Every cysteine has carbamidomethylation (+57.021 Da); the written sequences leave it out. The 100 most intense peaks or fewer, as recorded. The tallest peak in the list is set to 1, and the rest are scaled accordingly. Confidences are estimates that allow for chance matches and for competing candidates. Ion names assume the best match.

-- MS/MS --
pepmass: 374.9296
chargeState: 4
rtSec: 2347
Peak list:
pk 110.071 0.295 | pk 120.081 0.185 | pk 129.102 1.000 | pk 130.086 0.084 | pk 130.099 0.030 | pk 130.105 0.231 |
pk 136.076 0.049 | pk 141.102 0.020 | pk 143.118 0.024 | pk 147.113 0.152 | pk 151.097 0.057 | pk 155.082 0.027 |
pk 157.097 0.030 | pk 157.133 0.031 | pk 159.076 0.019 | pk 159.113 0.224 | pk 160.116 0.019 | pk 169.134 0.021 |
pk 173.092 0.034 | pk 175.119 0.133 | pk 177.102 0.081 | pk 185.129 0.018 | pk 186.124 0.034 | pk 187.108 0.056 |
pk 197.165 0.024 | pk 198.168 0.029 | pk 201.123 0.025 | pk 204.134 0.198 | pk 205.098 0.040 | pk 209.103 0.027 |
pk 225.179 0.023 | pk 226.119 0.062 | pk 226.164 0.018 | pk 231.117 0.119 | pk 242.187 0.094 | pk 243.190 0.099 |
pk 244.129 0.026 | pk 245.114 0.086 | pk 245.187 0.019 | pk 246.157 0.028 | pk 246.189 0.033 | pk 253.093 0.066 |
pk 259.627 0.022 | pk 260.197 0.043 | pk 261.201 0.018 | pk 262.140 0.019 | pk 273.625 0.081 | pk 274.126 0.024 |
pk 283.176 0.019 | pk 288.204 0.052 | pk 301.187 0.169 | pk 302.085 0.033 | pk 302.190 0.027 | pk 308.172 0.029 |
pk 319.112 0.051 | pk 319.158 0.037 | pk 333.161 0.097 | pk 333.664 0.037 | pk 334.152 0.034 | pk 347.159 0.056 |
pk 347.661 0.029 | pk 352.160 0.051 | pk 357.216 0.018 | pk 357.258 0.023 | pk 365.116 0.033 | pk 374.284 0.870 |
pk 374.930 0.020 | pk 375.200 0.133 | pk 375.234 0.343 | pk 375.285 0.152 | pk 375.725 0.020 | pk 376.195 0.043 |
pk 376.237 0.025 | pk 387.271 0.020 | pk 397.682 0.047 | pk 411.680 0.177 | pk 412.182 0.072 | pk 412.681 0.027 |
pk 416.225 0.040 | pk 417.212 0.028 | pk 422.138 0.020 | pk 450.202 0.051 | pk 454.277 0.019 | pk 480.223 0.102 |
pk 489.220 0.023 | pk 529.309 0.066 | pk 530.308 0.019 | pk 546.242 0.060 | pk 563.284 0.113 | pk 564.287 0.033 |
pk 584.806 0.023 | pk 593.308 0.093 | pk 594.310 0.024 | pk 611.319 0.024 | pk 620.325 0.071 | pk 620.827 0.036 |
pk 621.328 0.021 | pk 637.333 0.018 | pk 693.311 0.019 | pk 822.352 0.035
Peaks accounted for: 147.113 -> y1 +K; 204.134 -> y2 +G; 301.187 -> y3 +P; 151.097 -> y3++; 253.093 -> b2 +HD; 352.160 -> b3 +V; 489.220 -> b4 +H; 245.114 -> b4++; 546.242 -> b5 +G; 273.625 -> b5++; 693.311 -> b6 +F; 347.159 -> b6++; 822.352 -> b7 +E; 411.680 -> b7++; 129.102 -> y1-H2O; 130.086 -> y1-NH3; 186.124 -> y2-H2O; 187.108 -> y2-NH3; 283.176 -> y3-H2O; 334.152 -> b3-H2O; 374.930 -> prec++++; 110.071 -> Imm-H; 120.081 -> Imm-F; 130.105 -> y1-H2O iso1; 274.126 -> b5++ iso1; 302.190 -> y3 iso1; 347.661 -> b6++ iso1; 412.182 -> b7++ iso1; 412.681 -> b7++ iso2
Call: HDVHGFEMDKPGK, near certain, 99%

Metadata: For digestion, trypsin was used. Fragment spectra were generated by HCD and measured on Orbitrap Exploris 480.